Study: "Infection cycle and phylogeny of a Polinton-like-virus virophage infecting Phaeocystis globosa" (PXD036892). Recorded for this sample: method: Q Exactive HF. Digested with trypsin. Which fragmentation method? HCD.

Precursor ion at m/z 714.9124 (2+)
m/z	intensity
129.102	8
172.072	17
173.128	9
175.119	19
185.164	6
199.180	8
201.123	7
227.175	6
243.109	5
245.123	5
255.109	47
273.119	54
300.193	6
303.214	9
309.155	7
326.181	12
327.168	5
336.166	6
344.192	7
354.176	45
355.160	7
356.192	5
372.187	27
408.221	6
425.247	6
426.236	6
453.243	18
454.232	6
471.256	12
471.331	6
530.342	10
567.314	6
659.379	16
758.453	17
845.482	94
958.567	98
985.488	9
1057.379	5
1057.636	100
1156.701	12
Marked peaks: 175.12 (y1) | 303.21 (y2) | 530.34 (y4) | 659.38 (y5) | 758.45 (y6) | 845.48 (y7) | 958.57 (y8) | 1057.64 (y9) | 1156.70 (y10) | 172.07 (b2) | 273.12 (b3) | 372.19 (b4) | 471.26 (b5) | 255.11 (b3-H2O) | 354.18 (b4-H2O) | 355.16 (b4-NH3) | 453.24 (b5-H2O) | 454.23 (b5-NH3) | 567.31 (b6-NH3) | 245.12 (a3) | 344.19 (a4) | 173.13 (int TV-CO) | 201.12 (int TV) | 300.19 (int TVV)
Likeliest peptide: GNTVVISVEQVKR, probability 0.99
Chemical formula: C61H109N19O20
Theoretical neutral mass: 1427.8096 Da
Precursor mass error: +0.4 ppm
Matched intensity: 86%
Bonds covered: 10 of 12
Observed mass: 1427.810 Da